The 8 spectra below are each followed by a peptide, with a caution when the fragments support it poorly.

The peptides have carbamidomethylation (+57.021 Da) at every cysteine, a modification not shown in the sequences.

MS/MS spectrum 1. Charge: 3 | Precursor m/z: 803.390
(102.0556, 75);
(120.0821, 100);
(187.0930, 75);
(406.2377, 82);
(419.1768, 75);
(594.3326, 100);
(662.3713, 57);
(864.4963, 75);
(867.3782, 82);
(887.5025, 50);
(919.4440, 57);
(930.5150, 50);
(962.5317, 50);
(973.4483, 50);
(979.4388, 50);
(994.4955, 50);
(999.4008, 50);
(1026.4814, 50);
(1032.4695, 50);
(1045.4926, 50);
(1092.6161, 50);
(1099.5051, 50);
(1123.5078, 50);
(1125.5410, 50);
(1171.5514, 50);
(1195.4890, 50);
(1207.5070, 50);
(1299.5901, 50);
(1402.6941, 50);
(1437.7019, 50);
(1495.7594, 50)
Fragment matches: none
Peptide call: not identified

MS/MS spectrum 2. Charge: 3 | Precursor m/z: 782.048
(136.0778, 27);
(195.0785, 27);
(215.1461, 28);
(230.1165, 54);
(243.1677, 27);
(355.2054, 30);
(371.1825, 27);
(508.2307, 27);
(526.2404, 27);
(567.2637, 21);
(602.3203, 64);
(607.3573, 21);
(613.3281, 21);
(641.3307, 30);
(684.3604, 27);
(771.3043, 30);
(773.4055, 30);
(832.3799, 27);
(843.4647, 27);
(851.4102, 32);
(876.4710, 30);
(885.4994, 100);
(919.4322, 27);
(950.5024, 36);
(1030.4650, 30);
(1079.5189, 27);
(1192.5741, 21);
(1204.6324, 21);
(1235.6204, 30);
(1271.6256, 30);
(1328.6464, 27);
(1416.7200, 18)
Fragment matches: none
Peptide call: unassigned

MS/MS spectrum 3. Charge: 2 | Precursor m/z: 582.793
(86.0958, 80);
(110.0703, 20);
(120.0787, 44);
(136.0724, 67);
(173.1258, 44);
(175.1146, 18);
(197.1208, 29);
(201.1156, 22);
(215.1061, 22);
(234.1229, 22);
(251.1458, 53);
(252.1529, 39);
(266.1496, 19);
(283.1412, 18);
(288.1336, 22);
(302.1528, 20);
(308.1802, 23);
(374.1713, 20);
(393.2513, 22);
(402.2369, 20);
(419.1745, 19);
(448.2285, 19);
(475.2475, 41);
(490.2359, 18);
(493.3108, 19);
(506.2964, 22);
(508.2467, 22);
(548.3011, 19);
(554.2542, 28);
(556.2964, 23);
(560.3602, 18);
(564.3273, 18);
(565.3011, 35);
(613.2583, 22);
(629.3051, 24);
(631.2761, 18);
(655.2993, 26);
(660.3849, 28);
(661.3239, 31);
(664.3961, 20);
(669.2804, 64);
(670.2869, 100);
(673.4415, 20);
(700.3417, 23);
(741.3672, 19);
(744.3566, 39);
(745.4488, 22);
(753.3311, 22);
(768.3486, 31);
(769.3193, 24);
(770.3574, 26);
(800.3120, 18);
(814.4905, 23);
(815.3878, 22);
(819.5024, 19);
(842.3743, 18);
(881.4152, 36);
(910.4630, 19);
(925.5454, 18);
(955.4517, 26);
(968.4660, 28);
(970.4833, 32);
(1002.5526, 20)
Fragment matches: none
Peptide call: none found

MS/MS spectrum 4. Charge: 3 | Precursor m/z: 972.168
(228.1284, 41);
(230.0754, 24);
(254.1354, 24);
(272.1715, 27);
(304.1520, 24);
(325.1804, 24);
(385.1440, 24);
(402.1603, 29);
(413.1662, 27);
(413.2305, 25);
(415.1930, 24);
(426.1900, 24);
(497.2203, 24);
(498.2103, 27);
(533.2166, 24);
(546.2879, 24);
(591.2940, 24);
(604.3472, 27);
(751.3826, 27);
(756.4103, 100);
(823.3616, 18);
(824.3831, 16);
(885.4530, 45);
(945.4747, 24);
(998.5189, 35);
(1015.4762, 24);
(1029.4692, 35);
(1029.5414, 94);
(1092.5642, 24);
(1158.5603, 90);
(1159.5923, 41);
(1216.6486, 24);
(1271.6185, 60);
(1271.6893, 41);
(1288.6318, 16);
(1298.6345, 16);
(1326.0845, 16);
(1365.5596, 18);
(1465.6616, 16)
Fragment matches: none
Peptide call: unidentified

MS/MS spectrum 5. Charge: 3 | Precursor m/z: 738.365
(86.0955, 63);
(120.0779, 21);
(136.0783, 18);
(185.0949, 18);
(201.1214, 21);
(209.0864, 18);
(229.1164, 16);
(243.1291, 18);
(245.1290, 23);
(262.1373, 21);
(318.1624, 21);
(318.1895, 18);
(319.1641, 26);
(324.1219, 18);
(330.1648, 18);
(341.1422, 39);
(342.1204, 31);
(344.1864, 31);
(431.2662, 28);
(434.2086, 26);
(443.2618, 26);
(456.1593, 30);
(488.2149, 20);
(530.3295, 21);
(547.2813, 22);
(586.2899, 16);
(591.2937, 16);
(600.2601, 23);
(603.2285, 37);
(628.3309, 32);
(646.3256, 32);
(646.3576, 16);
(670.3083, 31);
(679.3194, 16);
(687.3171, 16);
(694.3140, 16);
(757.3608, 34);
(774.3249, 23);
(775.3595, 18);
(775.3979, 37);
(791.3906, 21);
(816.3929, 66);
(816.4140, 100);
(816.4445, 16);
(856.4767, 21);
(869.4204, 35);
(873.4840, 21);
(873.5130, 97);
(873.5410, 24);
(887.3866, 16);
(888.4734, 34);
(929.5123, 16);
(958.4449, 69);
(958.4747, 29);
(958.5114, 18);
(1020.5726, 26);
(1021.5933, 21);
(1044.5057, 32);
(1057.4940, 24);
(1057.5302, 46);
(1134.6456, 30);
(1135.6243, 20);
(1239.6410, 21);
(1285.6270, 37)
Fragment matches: none
Peptide call: none found

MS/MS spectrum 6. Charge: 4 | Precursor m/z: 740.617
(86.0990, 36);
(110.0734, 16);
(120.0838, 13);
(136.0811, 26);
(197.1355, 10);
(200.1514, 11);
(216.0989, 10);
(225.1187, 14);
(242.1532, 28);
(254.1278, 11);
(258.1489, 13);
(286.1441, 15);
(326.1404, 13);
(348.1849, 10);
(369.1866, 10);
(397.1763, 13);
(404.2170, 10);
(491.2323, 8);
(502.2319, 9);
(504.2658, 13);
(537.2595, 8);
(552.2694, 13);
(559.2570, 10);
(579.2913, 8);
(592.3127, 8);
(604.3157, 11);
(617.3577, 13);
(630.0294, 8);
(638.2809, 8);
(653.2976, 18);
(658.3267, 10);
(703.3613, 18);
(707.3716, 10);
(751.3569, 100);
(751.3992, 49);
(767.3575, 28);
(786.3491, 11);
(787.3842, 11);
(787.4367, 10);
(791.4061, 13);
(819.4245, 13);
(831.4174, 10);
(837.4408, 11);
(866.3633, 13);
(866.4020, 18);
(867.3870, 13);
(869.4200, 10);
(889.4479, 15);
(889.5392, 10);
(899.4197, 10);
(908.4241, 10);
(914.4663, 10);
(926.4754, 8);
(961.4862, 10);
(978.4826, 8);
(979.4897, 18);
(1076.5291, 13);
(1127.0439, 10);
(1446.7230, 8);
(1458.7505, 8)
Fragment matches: none
Peptide call: none found

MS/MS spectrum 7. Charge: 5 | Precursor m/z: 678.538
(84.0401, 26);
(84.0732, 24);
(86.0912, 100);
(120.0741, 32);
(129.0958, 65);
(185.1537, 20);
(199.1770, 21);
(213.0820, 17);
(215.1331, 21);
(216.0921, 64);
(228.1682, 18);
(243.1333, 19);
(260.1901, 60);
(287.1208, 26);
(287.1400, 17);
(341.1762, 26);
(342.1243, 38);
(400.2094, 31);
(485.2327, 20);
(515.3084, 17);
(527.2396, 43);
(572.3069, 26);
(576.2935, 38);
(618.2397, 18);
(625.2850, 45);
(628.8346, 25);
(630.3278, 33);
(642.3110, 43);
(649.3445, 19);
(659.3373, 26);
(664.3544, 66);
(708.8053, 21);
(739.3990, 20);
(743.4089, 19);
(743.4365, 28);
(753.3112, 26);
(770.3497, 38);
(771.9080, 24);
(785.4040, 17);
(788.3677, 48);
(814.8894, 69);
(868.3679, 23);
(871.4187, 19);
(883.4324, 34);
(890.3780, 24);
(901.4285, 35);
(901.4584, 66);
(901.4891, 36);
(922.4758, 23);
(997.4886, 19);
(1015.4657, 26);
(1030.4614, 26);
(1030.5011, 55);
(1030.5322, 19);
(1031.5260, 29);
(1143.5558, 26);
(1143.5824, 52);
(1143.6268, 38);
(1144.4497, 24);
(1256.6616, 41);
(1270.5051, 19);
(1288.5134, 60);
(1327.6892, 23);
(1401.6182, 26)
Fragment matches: none
Peptide call: no confident match

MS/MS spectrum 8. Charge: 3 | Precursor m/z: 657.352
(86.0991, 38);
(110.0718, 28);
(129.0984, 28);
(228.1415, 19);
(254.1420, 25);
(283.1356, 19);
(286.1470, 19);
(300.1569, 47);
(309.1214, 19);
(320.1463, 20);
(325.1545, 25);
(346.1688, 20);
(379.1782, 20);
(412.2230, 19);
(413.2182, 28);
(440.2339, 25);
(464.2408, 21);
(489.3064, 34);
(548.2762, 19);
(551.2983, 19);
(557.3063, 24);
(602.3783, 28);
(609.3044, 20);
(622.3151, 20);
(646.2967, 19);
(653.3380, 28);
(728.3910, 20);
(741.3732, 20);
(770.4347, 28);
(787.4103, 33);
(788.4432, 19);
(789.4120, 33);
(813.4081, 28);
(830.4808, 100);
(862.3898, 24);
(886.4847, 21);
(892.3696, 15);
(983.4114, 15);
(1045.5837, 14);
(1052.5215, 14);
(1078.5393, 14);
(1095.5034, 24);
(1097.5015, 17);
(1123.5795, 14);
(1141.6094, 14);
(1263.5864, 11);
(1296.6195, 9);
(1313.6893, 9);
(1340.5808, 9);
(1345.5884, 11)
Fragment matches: none
Peptide call: none found

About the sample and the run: The biological material was derived from Homo sapiens. For digestion, trypsin was used. Instrument for these spectra: TripleTOF 5600.